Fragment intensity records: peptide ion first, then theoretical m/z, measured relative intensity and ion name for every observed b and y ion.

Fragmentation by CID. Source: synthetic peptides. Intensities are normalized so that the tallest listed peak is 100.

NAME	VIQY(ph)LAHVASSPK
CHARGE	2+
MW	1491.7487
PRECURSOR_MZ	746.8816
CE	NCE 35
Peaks
213.160[1] <b2>;
244.166[24] <y2>;
294.671[1] <y6^2>;
331.198[14] <y3>;
341.218[12] <b3>;
418.230[18] <y4>;
453.218[2] <b7^2>;
489.267[58] <y5>;
502.752[2] <b8^2>;
538.270[2] <b9^2>;
576.776[11] <y10^2>;
581.786[1] <b10^2>;
584.248[38] <b4>;
588.335[45] <y6>;
625.302[2] <b11^2>;
640.805[86] <y11^2>;
673.829[2] <b12^2>;
697.332[80] <b5>;
725.394[100] <y7>;
768.369[19] <b6>;
796.431[95] <y8>;
905.428[38] <b7>;
909.515[56] <y9>;
1004.497[56] <b8>;
1075.534[54] <b9>;
1152.545[58] <y10>;
1162.566[8] <b10>;
1249.598[9] <b11>;
1280.604[14] <y11>;
1346.650[2] <b12>

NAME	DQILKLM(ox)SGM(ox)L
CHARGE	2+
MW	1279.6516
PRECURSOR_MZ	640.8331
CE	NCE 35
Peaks
244.093[54] <b2>;
279.137[9] <y2>;
336.159[6] <y3>;
356.224[2] <b6^2>;
357.177[59] <b3>;
423.191[36] <y4>;
462.748[2] <y8^2>;
470.261[48] <b4>;
501.768[6] <b9^2>;
519.290[20] <y9^2>;
570.226[34] <y5>;
575.286[75] <b10^2>;
583.320[11] <y10^2>;
598.356[14] <b5>;
683.310[44] <y6>;
711.440[28] <b6>;
811.405[82] <y7>;
858.475[68] <b7>;
924.489[100] <y8>;
945.507[17] <b8>;
1002.529[13] <b9>;
1037.573[56] <y9>;
1149.564[3] <b10>

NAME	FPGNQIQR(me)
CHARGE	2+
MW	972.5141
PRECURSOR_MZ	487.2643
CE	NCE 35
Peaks
189.135[5] <y1>;
245.128[6] <b2>;
302.150[2] <b3>;
317.193[7] <y2>;
365.204[2] <y6^2>;
413.730[100] <y7^2>;
416.193[3] <b4>;
430.277[9] <y3>;
544.251[2] <b5>;
558.336[6] <y4>;
657.336[1] <b6>;
672.379[5] <y5>;
729.400[29] <y6>;
785.394[4] <b7>;
826.453[5] <y7>

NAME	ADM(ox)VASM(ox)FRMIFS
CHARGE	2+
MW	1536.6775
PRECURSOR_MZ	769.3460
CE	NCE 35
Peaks
253.118[6] <y2>;
334.107[3] <b3>;
400.710[3] <y6^2>;
433.175[2] <b4>;
497.243[1] <y4>;
504.212[4] <b5>;
517.744[1] <y8^2>;
521.228[4] <b9^2>;
586.748[15] <b10^2>;
602.796[1] <y10^2>;
643.291[33] <b11^2>;
653.344[4] <y5>;
676.314[3] <y11^2>;
716.825[100] <b12^2>;
738.280[3] <b7>;
800.412[5] <y6>;
885.348[2] <b8>;
947.448[2] <y7>;
1034.480[7] <y8>;
1041.449[5] <b9>;
1105.517[4] <y9>;
1172.490[7] <b10>;
1204.585[1] <y10>;
1285.574[25] <b11>

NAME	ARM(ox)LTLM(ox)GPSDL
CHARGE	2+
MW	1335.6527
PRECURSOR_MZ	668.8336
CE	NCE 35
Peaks
228.146[2] <b2>;
247.129[2] <y2>;
334.161[1] <y3>;
375.181[3] <b3>;
431.214[13] <y4>;
453.730[1] <b8^2>;
488.265[66] <b4>;
502.257[5] <b9^2>;
545.773[17] <b10^2>;
589.313[37] <b5>;
603.286[85] <b11^2>;
633.315[11] <y11^2>;
635.271[39] <y6>;
702.397[47] <b6>;
748.355[26] <y7>;
849.432[100] <b7>;
906.454[23] <b8>;
962.486[3] <y9>;
1090.538[4] <b10>;
1109.522[5] <y10>;
1205.565[2] <b11>

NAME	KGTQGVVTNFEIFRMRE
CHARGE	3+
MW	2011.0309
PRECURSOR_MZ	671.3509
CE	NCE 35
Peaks
287.171[2] <b3>;
426.231[9] <y6^2>;
435.202[2] <y3>;
472.251[6] <b5>;
490.753[1] <y7^2>;
564.287[2] <y8^2>;
571.320[3] <b6>;
581.299[1] <b11^2>;
591.303[2] <y4>;
621.308[4] <y9^2>;
721.366[30] <y11^2>;
771.436[14] <b8>;
789.425[3] <b14^2>;
799.411[54] <y13^2>;
851.456[3] <y6>;
854.946[12] <b15^2>;
863.441[22] <y14^2>;
885.479[3] <b9>;
913.965[24] <y15^2>;
932.996[4] <b16^2>;
942.475[100] <y16^2>;
1161.590[2] <b11>